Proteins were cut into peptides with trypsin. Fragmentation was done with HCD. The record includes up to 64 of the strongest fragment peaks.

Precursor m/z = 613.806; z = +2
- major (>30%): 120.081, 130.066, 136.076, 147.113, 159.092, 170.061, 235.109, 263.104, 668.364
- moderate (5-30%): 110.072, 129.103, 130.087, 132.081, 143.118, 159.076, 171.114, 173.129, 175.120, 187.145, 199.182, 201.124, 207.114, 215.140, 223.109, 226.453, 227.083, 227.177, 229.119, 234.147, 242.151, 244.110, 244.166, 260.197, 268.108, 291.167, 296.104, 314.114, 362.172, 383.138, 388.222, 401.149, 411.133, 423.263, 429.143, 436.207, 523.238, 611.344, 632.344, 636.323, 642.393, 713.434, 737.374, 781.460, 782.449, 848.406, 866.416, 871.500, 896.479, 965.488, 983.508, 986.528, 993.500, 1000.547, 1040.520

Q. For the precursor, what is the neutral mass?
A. Mass (neutral) 1225.597 Da, computed as (m/z − 1.00728) × 2.

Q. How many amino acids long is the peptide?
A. It has 11 residues.

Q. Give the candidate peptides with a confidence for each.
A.
#1 WGSDIGSTYLK - high, 99%

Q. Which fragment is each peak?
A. y(1)-H2O 129.103; y(1)-NH3 130.087; Y immonium 136.076; y(1) 147.113; W immonium 159.092; b(2) 244.110; y(2) 260.197; y(3) 423.263; y(5) 611.344; y(6) 668.364; y(7) 781.460; y(8) 896.479; y(9)-H2O 965.488; y(9) 983.508; y(10) 1040.520

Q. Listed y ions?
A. y1, y2, y3, y5, y6, y7, y8, y9 and y10.

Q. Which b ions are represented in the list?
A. b2.

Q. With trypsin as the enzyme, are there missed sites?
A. Missed sites: 0.

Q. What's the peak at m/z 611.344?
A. The identity of the m/z 611.344 peak is y(5): the last 5 residues (STYLK), charge 1+.